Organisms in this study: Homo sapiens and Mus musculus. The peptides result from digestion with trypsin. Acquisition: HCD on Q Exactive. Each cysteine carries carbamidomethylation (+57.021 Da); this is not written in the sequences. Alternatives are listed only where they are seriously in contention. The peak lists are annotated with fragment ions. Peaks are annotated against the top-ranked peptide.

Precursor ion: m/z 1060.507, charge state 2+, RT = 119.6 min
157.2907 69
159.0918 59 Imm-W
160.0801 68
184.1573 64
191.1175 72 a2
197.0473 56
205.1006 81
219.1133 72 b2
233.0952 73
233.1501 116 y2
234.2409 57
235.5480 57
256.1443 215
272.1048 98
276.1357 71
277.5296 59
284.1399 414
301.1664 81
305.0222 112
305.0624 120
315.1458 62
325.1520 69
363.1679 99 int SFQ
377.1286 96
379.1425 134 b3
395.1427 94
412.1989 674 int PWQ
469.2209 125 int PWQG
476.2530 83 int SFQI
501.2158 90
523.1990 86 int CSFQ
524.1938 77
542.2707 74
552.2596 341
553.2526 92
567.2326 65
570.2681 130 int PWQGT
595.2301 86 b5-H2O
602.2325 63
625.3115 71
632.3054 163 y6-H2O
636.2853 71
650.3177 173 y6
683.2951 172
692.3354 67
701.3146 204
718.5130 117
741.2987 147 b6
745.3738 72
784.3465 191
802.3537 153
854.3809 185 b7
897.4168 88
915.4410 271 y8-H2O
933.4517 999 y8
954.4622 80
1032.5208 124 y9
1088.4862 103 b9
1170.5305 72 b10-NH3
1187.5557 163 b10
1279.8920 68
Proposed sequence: AFCSFQIYAVPWQGTMTL
Posterior probability: 90%
PTMs: only the fixed ones | Elemental formula: C99H142N22O26S2 | Share of listed intensity explained: 50% | Specificity: one end was not made by the enzyme | Order not shown by the fragments: A1-F2, S4-Q6, Y8-A9, P11-W12, Q13-M16, T17-L18